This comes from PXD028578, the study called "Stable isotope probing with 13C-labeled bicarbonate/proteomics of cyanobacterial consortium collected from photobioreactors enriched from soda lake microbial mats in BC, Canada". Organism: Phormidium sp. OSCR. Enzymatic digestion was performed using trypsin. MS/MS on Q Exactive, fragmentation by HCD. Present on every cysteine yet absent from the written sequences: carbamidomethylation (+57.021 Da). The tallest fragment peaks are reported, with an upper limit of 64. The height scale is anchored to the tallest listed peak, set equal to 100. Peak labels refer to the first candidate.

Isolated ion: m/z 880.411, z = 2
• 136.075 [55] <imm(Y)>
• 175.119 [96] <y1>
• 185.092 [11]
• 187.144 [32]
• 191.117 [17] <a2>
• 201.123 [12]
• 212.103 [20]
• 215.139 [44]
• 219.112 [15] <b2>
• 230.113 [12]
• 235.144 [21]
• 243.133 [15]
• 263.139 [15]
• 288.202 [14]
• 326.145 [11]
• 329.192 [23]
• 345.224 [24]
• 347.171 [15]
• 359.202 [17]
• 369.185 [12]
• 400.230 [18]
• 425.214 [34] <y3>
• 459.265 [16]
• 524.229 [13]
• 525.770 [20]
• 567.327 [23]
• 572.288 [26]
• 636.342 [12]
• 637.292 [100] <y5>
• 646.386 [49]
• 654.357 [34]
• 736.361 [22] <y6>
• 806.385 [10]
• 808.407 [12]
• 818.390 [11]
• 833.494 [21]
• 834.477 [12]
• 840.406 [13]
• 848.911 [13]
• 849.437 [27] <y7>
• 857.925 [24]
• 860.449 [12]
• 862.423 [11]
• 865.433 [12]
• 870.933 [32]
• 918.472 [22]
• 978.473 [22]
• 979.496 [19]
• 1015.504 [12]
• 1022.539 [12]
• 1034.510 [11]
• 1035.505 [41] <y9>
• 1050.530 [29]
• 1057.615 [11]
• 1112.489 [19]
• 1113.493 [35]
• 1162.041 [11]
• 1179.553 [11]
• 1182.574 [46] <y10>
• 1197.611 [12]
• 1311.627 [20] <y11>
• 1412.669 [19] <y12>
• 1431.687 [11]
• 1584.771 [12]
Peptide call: FAETEFGELVPDYSR, high, 99%
Observed mass: 1758.807 Da